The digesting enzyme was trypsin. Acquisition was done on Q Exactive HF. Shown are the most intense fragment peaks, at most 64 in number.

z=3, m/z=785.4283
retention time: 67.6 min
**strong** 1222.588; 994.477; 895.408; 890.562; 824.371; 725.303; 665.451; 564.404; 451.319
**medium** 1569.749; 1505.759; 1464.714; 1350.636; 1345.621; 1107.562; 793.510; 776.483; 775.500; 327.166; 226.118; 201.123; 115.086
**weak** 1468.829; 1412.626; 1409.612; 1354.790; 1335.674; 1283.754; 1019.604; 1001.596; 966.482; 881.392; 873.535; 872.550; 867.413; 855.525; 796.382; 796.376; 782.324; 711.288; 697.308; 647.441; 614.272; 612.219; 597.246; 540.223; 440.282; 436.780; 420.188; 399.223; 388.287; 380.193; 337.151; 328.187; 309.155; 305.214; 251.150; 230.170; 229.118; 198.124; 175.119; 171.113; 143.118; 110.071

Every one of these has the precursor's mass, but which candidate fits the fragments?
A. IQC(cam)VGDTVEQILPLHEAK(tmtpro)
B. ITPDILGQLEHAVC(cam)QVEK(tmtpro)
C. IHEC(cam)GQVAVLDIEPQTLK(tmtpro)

Option C, IHEC(cam)GQVAVLDIEPQTLK(tmtpro). b and y ions matched to peaks: 1 for A, 1 for B and 18 for C.

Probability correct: 99%
Fragment annotation:
- imm. H, 110.071
- int. VA-CO, 143.118
- int. VA, 171.113
- int. PQ-CO, 198.124
- int. LD-CO, 201.123
- int. PQ, 226.118
- int. LD, 229.118
- b2, 251.150
- tag ion, 305.214
- int. PQT-H2O, 309.155
- int. PQT, 327.166
- int. VLD, 328.187
- b3, 380.193
- int. AVLD, 399.223
- y5-H2O^2+, 436.780
- y1, 451.319
- b4, 540.223
- y2, 564.404
- b5, 597.246
- y3-H2O, 647.441
- y3, 665.451
- a6, 697.308
- b6, 725.303
- y4-H2O, 775.500
- y4-NH3, 776.483
- y4, 793.510
- a7, 796.376
- b7, 824.371
- a8, 867.413
- y5-H2O, 872.550
- y5-NH3, 873.535
- y5, 890.562
- b8, 895.408
- a9, 966.482
- b9, 994.477
- y6-H2O, 1001.596
- y6, 1019.604
- b10, 1107.562
- b11, 1222.588
- b12, 1335.674
- b13, 1464.714